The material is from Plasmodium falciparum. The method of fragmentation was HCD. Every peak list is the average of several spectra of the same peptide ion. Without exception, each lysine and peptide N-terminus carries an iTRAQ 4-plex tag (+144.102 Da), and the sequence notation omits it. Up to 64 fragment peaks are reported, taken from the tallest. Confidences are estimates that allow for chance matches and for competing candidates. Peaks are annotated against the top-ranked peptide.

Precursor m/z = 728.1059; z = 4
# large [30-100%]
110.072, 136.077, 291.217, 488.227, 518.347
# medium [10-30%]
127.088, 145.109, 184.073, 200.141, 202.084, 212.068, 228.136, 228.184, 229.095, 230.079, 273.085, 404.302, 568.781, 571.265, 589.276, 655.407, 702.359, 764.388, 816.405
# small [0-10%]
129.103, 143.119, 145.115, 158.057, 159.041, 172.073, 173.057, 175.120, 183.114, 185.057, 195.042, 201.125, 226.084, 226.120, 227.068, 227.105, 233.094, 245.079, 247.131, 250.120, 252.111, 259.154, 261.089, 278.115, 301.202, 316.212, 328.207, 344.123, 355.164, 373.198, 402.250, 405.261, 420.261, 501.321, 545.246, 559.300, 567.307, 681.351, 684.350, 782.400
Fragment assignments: y1 291.217, y2 404.302, y3 518.347, y4 655.407, y4++ 328.207, b1 259.154, b2 373.198, b3 488.227, b4 589.276, b5 702.359, b6 816.405, y3-NH3 501.321, b4-H2O 571.265, b5-H2O 684.350, internal SN-H2O 184.073, internal LN-CO 200.141, internal SN 202.084, internal LN 228.136, internal NN 229.095, internal ND 230.079, internal NY-CO 250.120, internal HN 252.111, internal NY 278.115, internal DNN 344.123, imm. H 110.072, imm. Y 136.077, intact tag 145.109
Assignment: NNDTLNYNNYSNNIDNNIHNLK (90%)
Order not fixed by the main ion series: Y7-I18